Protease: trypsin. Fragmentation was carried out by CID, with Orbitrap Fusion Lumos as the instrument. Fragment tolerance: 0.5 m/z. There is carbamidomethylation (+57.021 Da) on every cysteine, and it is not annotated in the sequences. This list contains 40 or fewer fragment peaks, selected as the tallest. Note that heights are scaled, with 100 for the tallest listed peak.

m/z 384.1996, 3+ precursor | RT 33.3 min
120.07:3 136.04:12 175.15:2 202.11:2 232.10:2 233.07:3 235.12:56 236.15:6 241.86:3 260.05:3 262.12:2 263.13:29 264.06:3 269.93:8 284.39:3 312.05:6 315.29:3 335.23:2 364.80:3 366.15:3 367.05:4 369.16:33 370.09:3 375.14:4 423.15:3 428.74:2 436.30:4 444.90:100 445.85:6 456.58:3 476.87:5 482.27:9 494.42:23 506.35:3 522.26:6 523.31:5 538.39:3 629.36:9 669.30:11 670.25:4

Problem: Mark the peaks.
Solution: 120.07 imm F, 136.04 imm Y, 175.15 y1+, 235.12 a2+, 263.13 b2+, 315.29 y5++, 335.23 b5++, 364.80 y6++, 369.16 y3+, 370.09 y3+ 13C, 423.15 b3+, 444.90 y7++, 482.27 y4+, 494.42 y8++, 522.26 b4+, 629.36 y5+, 669.30 b5+, 670.25 b5+ 13C

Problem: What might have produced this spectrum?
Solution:
1) YVCVFLGHR (confident, 99%)

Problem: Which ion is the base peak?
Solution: The peak at m/z 444.90 is assigned to y7++, which represents the last 7 residues (CVFLGHR), charge 2+.

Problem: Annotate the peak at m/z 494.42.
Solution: m/z 494.42 corresponds to y8++, i.e. the last 8 residues (VCVFLGHR), charge 2+.